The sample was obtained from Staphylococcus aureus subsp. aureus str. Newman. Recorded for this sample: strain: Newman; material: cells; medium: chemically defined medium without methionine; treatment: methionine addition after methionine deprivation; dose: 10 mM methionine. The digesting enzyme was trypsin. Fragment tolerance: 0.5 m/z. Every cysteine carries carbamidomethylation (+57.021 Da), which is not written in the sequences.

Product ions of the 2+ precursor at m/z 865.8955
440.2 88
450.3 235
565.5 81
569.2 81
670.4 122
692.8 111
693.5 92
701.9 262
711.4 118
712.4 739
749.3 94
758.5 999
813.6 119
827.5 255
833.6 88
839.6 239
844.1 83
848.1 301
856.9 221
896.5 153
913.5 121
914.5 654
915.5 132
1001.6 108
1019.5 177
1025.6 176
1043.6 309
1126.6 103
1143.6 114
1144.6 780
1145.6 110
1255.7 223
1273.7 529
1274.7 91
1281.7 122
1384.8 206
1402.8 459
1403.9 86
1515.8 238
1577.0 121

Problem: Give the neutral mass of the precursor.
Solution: 1729.776 Da, calculated as (m/z − 1.00728) × 2.

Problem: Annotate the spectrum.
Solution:
450.3	y3 +R[Label:13C(6)15N(4)]EK[Label:13C(6)15N(2)]
565.5	y4 +D
712.4	y5 +F
827.5	y6 +D
914.5	y7 +S
1043.6	y8 +E
1144.6	y9 +T
1273.7	y10 +E
1402.8	y11 +E
701.9	y11(2+)
1515.8	y12 +I
758.5	y12(2+)
1019.5	b9
1281.7	b11 +FD
896.5	y7-H2O
1025.6	y8-H2O
1126.6	y9-H2O
1255.7	y10-H2O
813.6	y13-H2O(2+)
440.2	b4-H2O
569.2	b5-H2O
670.4	b6-H2O
1001.6	b9-H2O
856.9	p-H2O(2+)
915.5	y7+i
1145.6	y9+i
1274.7	y10+i
1403.9	y11+i

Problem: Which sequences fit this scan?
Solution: {"SQIEETESDFDR[Label:13C(6)15N(4)]EK[Label:13C(6)15N(2)]": 0.99}